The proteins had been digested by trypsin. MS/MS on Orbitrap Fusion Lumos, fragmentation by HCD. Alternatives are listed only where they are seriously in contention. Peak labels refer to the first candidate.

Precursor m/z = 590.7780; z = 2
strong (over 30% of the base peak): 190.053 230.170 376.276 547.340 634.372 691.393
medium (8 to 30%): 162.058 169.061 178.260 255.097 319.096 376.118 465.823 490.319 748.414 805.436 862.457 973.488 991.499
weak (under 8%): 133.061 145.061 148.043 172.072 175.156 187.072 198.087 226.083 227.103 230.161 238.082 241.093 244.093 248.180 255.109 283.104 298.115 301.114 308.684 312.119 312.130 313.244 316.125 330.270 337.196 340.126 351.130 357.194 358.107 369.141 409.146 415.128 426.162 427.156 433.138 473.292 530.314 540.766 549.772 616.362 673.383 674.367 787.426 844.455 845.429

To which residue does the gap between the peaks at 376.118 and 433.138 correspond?
Between the peaks lies a gap of 57.020, matching glycine (G), for which the residue mass is 57.021.

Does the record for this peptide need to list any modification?
Yes. Reportable: acetylation on the N-terminus, oxidation on M1 and a TMT 6/10/11-plex tag on K10.

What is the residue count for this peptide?
The peptide is 10 residues long.

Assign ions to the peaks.
376.276  y1 +K[TMT6plex]
490.319  y2 +N
547.340  y3 +G
634.372  y4 +S
691.393  y5 +G
748.414  y6 +G
805.436  y7 +G
862.457  y8 +G
991.499  y9 +E
190.053  b1 +[Acetyl]-M[Oxidation]
319.096  b2 +E
376.118  b3 +G
433.138  b4 +G
473.292  y2-NH3
530.314  y3-NH3
616.362  y4-H2O
673.383  y5-H2O
674.367  y5-NH3
337.196  y5-H2O²⁺
787.426  y7-H2O
844.455  y8-H2O
845.429  y8-NH3
973.488  y9-H2O
255.097  b2-CH4SO
312.119  b3-CH4SO
358.107  b3-H2O
369.141  b4-CH4SO
415.128  b4-H2O
426.162  b5-CH4SO
162.058  a1
145.061  int(GS)
169.061  int(EG-H2O)
172.072  int(GN)
187.072  int(EG)
226.083  int(EGG-H2O)
244.093  int(EGG)
301.114  int(EGGG)
316.125  int(GSGN)
230.170  tag ion

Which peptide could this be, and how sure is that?
[Acetyl]-M[Oxidation]EGGGGSGNK[TMT6plex] - 0.99